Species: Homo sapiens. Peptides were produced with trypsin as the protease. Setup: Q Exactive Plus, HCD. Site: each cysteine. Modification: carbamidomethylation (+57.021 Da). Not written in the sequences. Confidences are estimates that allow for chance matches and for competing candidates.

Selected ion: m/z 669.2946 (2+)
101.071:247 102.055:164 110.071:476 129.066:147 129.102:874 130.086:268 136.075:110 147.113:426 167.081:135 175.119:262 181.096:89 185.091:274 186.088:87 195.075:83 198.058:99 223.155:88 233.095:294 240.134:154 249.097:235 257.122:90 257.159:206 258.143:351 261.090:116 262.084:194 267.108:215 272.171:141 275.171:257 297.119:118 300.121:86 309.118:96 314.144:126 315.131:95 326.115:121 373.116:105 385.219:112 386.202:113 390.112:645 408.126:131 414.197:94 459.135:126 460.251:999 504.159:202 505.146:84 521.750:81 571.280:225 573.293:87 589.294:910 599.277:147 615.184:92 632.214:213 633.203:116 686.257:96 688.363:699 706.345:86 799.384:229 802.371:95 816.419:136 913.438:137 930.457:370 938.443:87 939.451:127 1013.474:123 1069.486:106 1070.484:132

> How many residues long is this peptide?
A total of 11 residues.

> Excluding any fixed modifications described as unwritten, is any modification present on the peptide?
Yes, report oxidation on M3.

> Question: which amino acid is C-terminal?
Lysine (K).

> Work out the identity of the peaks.
147.11 -> y(1) | 275.17 -> y(2) | 460.25 -> y(4) | 589.29 -> y(5) | 688.36 -> y(6) | 816.42 -> y(7) | 930.46 -> y(8) | 261.09 -> b(2) | 408.13 -> b(3) | 129.10 -> y(1)-H2O | 130.09 -> y(1)-NH3 | 257.16 -> y(2)-H2O | 258.14 -> y(2)-NH3 | 385.22 -> y(3)-H2O | 386.20 -> y(3)-NH3 | 571.28 -> y(5)-H2O | 913.44 -> y(8)-NH3 | 390.11 -> b(3)-H2O | 504.16 -> b(4)-H2O | 505.15 -> b(4)-NH3 | 632.21 -> b(5)-H2O | 633.20 -> b(5)-NH3 | 102.06 -> a(1) | 233.10 -> a(2) | 186.09 -> int GQ | 257.12 -> int QQ | 262.08 -> int M(ox)N | 297.12 -> int EGQ-H2O | 314.14 -> int GQQ | 315.13 -> int EGQ | 414.20 -> int QVEG | 101.07 -> imm Q

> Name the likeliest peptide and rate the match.
EMM(ox)NQVEGQQK
Reliability: firm, 99%
Lower-ranked matches: n/a

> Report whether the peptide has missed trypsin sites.
There are none.

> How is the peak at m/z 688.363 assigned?
You are looking at y(6) at m/z 688.363, which corresponds to the last 6 residues (VEGQQK), charge 1+.